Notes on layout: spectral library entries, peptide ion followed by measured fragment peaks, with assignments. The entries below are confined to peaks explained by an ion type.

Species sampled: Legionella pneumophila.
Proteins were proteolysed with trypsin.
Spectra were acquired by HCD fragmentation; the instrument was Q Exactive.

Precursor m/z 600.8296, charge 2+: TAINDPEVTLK
102.055 [170] imm(E) / 129.102 [236] y1-H2O
145.097 [708] a2 / 147.113 [221] y1
173.092 [999] b2 / 361.245 [229] y3
456.173 [217] internal NDPE / 686.409 [936] y6
801.435 [267] y7 / 915.479 [594] y8
1028.563 [233] y9
ID confidence: 99%

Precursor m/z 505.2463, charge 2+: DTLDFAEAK
120.081 [517] imm(F) / 129.102 [276] y1-H2O
130.086 [96] y1-NH3 / 147.113 [245] y1
187.144 [138] internal TL-CO / 189.087 [953] a2
191.118 [64] internal FA-CO / 197.129 [97] internal TL-H2O
199.071 [227] b2-H2O / 200.139 [70] y2-H2O
201.087 [85] internal AE / 201.123 [92] y2-NH3
215.139 [74] internal TL / 217.082 [536] b2
218.150 [458] y2 / 219.113 [83] internal FA
229.118 [114] internal LD / 235.108 [59] internal DF-CO
263.103 [109] internal DF / 272.124 [70] internal AEA
312.155 [188] b3-H2O / 329.182 [179] y3-H2O
334.140 [140] internal DFA / 347.192 [135] y3
348.155 [73] internal FAE / 376.187 [63] internal LDF
418.230 [213] y4 / 463.183 [133] internal DFAE
565.298 [581] y5 / 680.326 [999] y6
793.410 [719] y7
ID confidence: 99%